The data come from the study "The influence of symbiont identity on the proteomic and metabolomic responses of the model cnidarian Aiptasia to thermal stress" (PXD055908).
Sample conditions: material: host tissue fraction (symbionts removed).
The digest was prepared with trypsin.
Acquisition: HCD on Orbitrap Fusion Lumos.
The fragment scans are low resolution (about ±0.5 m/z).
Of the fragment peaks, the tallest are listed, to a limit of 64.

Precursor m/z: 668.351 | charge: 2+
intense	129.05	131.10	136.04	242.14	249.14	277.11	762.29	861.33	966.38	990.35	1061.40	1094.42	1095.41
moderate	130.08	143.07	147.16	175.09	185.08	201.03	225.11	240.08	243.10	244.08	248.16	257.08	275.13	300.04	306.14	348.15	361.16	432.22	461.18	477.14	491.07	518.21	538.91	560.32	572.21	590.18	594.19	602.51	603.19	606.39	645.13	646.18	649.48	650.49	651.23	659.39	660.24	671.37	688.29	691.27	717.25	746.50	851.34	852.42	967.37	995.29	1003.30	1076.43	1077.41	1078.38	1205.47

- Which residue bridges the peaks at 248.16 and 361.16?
  Taking the difference yields 113.00, in agreement with leucine or isoleucine (L/I), residue mass 113.08.

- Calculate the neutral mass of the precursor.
  Neutral mass: 1334.687 Da; formula: (m/z − 1.00728) × 2.

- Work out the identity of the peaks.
  147.16 [y1], 248.16 [y2], 361.16 [y3], 432.22 [y4], 560.32 [y5], 688.29 [y6], 851.34 [y7], 966.38 [y8], 1094.42 [y9], 242.14 [b2], 129.05 [y1-H2O], 671.37 [y6-NH3], 1076.43 [y9-H2O], 1077.41 [y9-NH3], 1205.47 [y10-NH3], 225.11 [b2-NH3], 659.39 [p-H2O++], 136.04 [immonium Y], 852.42 [y7 isotope], 967.37 [y8 isotope], 1078.38 [y9-NH3 isotope], 1095.41 [y9 isotope]

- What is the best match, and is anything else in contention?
  LQQDYQQALTK, 0.99

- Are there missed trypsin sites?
  It has none.

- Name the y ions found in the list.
  y1, y2, y3, y4, y5, y6, y7, y8 and y9.